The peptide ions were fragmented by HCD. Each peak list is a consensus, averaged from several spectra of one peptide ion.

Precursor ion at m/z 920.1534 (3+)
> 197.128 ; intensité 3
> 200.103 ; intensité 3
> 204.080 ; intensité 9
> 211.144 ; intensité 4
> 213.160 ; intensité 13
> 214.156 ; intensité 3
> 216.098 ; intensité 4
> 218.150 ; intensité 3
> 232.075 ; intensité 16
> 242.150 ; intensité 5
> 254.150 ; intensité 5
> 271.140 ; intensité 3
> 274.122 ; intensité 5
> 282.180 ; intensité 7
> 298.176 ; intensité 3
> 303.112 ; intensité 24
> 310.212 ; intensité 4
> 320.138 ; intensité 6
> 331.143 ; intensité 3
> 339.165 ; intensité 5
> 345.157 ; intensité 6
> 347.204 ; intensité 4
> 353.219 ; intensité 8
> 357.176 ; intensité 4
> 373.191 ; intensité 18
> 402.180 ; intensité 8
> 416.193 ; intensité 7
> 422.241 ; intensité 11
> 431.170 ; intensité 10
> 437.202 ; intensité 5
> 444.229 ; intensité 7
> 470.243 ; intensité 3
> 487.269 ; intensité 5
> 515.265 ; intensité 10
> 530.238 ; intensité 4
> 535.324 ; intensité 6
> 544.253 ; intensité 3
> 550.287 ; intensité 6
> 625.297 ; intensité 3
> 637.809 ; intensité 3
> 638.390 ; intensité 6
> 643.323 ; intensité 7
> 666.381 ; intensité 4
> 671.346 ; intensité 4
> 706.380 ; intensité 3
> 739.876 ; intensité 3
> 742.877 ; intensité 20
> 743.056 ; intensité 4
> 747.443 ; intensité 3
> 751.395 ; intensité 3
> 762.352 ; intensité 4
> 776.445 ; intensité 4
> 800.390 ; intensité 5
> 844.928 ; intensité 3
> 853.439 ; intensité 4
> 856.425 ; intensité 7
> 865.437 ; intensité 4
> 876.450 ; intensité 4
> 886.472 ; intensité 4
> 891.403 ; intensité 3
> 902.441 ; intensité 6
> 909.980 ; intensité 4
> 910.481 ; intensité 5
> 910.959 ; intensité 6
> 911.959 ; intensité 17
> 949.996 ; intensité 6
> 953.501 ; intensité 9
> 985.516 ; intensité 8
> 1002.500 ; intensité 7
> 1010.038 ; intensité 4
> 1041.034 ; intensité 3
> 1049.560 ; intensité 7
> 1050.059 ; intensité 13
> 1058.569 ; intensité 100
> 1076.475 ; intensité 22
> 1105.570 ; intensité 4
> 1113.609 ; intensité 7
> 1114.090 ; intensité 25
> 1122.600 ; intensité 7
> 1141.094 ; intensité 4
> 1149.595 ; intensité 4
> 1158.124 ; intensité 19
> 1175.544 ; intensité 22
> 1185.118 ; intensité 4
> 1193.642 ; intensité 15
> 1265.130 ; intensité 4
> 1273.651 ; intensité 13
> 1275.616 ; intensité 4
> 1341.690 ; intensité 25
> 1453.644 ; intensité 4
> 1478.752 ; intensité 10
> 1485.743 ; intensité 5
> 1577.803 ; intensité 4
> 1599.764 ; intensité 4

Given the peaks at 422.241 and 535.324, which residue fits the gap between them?
The gap amounts to 113.083; the matching residue is leucine or isoleucine (L/I) at residue mass 113.084.

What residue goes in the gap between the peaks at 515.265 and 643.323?
The spacing of 128.058 matches glutamine (Q), whose residue mass is 128.059.

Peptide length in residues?
25 residues long.

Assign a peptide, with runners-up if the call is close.
VLC[Carbamidomethyl]AAQPLSIQVHPNKHNSEIGFAK (high)

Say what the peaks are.
y(2) (218.150), y(4) (422.241), y(5) (535.324), y(7) (751.395), y(8) (865.437), y(9) (1002.500), y(12) (1341.690), y(12)^2+ (671.346), y(13) (1478.752), y(13)^2+ (739.876), y(14) (1577.803), y(16)^2+ (909.980), y(17)^2+ (953.501), y(18)^2+ (1010.038), y(19)^2+ (1058.569), y(20)^2+ (1122.600), y(21)^2+ (1158.124), y(22)^2+ (1193.642), y(23)^2+ (1273.651), b(2) (213.160), b(3) (373.191), b(4) (444.229), b(5) (515.265), b(6) (643.323), y(3)-H2O (347.204), y(15)-NH3^2+ (844.928), y(19)-H2O^2+ (1049.560), y(19)-NH3^2+ (1050.059), y(20)-NH3^2+ (1114.090), y(21)-NH3^2+ (1149.595), y(22)-NH3^2+ (1185.118), y(23)-NH3^2+ (1265.130), a(5) (487.269), AQ internal (200.103), C[Carbamidomethyl]A-CO internal (204.080), PL internal (211.144), IQ-CO internal (214.156), C[Carbamidomethyl]A internal (232.075), IQ internal (242.150), AAQ internal (271.140), LC[Carbamidomethyl] internal (274.122), PLS internal (298.176), C[Carbamidomethyl]AA internal (303.112), LC[Carbamidomethyl]A internal (345.157), LC[Carbamidomethyl]AA internal (416.193), C[Carbamidomethyl]AAQ internal (431.170), PLSIQV internal (638.390), y(16)^2+ 13C (910.481)

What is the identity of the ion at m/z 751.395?
m/z 751.395 is y(7): the last 7 residues (SEIGFAK), charge 1+.

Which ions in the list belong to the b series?
b2, b3, b4, b5 and b6.